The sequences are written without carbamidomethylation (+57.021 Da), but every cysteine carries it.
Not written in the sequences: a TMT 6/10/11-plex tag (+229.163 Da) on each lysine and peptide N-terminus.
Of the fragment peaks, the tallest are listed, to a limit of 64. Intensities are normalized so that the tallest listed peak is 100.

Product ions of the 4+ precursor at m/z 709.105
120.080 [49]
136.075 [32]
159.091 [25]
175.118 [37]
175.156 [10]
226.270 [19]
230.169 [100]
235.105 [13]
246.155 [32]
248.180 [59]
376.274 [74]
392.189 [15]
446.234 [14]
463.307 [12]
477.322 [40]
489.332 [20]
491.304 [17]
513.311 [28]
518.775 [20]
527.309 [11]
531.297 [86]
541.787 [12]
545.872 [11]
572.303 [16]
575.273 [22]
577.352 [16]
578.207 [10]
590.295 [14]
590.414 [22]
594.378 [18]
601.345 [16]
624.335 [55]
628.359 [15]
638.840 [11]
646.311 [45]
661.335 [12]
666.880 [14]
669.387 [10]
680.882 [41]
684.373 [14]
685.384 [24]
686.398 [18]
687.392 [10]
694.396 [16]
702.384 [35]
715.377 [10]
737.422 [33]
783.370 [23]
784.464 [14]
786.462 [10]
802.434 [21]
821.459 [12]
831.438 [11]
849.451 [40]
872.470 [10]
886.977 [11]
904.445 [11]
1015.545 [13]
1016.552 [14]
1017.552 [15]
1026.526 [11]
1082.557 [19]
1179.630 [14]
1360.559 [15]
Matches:
* EETKDWILPSDYDHAEAEAR, probability 0.99
PTMs: only the fixed ones
Calculated mass: 2832.3972 Da
Intensity explained: 40%
Cleavages seen: 11 of 19
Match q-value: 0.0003
Protein: Calumenin (CALU, O43852)
Location: 252-271
Species: Homo sapiens
Measured neutral mass: 2832.391 Da
Peak identities: cleaved tag = 230.169; b5++ = 531.297; b6++ = 624.335; y6 = 646.311; b7++ = 680.882; y1 = 175.118; b8++ = 737.422; y2 = 246.155; immonium Y = 136.075; immonium W = 159.091; y7 = 783.370; y5 = 575.273; y12 = 1360.559; y7++ = 392.189; y4 = 446.234; b11++ = 886.977; int(PSDYD) = 578.207

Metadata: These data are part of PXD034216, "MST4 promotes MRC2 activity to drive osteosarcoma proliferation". Sample source (organism): Homo sapiens. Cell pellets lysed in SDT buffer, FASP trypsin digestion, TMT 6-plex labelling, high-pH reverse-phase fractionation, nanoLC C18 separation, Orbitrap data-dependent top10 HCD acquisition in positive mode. Sample conditions: strain: SaOS-2; material: osteosarcoma cells; tmt mix: MST4 overexpression and empty vector control, three replicates each. Proteolysis: trypsin. Instrument = Orbitrap Fusion; fragmentation = HCD.